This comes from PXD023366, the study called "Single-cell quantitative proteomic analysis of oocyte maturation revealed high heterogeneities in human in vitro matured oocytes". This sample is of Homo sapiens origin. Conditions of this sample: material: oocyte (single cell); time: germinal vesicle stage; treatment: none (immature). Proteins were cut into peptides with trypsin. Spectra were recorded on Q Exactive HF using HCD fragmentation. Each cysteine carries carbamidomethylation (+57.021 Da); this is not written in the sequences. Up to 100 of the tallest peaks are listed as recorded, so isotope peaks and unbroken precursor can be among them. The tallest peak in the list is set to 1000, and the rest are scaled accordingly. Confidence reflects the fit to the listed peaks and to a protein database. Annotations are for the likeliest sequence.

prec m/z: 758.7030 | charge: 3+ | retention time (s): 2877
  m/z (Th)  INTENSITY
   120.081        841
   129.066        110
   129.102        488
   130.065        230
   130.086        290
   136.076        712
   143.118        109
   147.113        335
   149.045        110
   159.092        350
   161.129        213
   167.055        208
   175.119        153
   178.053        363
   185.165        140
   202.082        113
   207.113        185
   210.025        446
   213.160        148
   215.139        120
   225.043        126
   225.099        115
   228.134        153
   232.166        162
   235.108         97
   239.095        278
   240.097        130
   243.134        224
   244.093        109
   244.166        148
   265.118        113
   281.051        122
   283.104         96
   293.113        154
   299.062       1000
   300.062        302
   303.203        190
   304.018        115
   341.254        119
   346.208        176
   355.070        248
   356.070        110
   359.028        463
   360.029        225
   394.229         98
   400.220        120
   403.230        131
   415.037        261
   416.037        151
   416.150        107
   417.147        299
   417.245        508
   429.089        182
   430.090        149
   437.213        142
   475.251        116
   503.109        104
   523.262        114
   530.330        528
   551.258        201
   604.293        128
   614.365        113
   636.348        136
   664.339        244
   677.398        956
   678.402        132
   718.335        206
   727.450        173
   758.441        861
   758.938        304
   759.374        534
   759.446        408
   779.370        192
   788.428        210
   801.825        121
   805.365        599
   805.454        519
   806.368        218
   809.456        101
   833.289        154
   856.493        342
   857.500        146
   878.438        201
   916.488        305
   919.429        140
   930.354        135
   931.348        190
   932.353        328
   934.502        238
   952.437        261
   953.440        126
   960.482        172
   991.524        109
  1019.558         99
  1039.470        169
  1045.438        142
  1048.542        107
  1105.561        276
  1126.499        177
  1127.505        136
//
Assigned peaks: y1 +K 147.113 | y3 +AQ 346.208 | y4 +E 475.251 | y5 +E 604.293 | y6 +N 718.335 | y7 +S 805.365 | y8 +F 952.437 | y9 +S 1039.470 | y10 +S 1126.499 | b3 +KIV 341.254 | b5 +SW 614.365 | b6 +L 727.450 | b7 +E 856.493 | b8 +Y 1019.558 | y1-H2O 129.102 | y1-NH3 130.086 | imm(F) 120.081 | imm(Y) 136.076 | imm(W) 159.092 | y7 13C 806.368 | b7 13C 857.500 | y8 13C 953.440 | y10 13C 1127.505
Top hit: KIVSWLEYESSFSNEEAQK
Match confidence: 99%
PTMs: none
Elemental formula: C102H152N24O35
Calculated monoisotopic mass: 2273.0852 Da
Precursor error: +0.9 ppm
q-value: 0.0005
From protein: Peptidyl-prolyl cis-trans isomerase FKBP4 (FKBP4, Q02790)
Residues: 295-313
Species: Homo sapiens
Stretches of unproven order: K1-V3, S4-W5, A17-Q18